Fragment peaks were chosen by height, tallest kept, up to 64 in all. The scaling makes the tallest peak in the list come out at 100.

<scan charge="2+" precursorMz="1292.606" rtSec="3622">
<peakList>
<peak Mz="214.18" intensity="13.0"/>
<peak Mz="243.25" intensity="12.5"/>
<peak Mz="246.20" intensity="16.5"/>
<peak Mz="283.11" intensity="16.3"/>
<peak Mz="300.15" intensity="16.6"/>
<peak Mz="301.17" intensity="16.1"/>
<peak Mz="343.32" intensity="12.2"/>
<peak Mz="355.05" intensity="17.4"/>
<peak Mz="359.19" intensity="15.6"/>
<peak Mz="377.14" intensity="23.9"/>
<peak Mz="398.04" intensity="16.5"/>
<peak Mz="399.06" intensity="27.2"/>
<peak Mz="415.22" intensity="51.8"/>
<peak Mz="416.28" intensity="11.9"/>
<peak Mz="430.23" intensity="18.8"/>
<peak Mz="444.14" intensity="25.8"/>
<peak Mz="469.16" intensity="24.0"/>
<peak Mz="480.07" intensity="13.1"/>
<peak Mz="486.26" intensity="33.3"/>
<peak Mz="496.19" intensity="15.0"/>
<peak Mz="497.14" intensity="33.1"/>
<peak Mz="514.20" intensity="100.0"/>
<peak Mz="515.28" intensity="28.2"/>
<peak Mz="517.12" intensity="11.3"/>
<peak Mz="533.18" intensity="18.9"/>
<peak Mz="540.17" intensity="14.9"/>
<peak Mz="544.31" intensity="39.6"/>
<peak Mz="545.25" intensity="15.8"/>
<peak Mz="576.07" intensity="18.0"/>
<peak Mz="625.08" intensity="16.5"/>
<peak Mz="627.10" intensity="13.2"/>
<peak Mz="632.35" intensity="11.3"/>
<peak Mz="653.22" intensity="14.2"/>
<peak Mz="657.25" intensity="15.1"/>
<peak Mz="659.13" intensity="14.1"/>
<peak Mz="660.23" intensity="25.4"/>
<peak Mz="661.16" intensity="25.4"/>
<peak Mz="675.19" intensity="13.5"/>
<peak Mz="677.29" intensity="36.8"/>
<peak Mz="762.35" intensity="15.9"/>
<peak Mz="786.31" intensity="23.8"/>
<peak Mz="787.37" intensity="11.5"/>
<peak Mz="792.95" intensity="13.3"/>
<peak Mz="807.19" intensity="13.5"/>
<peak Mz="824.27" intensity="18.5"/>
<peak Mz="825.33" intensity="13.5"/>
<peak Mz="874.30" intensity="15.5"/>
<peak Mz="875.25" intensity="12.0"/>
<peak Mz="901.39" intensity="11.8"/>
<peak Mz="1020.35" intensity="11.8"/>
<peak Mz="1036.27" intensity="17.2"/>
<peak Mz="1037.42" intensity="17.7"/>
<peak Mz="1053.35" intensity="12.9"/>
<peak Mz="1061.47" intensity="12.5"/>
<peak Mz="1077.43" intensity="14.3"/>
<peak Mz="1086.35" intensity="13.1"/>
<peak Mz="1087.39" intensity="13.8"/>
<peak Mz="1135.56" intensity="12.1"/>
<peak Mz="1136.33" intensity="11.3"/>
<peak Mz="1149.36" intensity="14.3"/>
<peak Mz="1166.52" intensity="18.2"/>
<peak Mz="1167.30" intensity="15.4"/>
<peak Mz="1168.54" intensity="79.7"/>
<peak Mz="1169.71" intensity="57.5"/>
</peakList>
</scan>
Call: DGQNVYFNDIWPSM[Oxidation]DEINALVK
Estimated confidence: very high
Modifications: oxidation on M14
Elemental formula: C115H170N28O38S
Explained intensity: 46%
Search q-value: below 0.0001
Protein match: Aconitate hydratase A (citB, P09339)
Protein positions: 593-614
Species: Bacillus subtilis
Neutral mass: 2583.197 Da
Assigned peaks: 246.20 is y2; 283.11 is b3-H2O; 359.19 is y3; 398.04 is b4-NH3; 415.22 is b4; 416.28 is b4 iso1; 430.23 is y4; 486.26 is a5; 496.19 is b5-H2O; 497.14 is b5-NH3; 514.20 is b5; 515.28 is b5 iso1; 544.31 is y5; 545.25 is y5 iso1; 660.23 is b6-NH3; 677.29 is b6; 786.31 is y7; 787.37 is y7 iso1; 824.27 is b7; 901.39 is y8; 1036.27 is b9-NH3 or y17(2+); 1053.35 is b9; 1135.56 is y10; 1149.36 is b10-NH3; 1166.52 is b10

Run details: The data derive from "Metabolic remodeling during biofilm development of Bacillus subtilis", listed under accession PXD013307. The specimen is from Bacillus subtilis subsp. subtilis NCIB 3610 = ATCC 6051 = DSM 10. Protein digestion was performed with trypsin. Peptide fragmentation: HCD. Low-resolution MS/MS; allow 0.5 m/z on fragment masses.